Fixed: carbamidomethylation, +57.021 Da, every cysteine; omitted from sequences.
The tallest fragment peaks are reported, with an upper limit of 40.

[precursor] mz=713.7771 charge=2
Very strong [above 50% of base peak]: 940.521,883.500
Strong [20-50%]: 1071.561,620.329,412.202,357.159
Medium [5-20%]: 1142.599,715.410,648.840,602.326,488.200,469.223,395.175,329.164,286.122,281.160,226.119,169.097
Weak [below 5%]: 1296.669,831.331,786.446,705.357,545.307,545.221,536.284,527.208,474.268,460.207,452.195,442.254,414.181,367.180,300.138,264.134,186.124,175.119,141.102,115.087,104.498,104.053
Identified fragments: 175.119 = y1 +R; 831.331 = y6; 104.053 = immonium M
Assignment: ESDTYFCMSMR - low
Precursor neutral mass: 1425.540 Da

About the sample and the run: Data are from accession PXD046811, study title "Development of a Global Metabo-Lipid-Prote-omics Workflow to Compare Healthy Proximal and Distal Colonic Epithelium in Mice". Taxonomy: Mus musculus. Sample conditions: genotype: wild type; health: healthy. Digestion protease: trypsin. MS2 spectra: HCD, acquired on Q Exactive HF-X.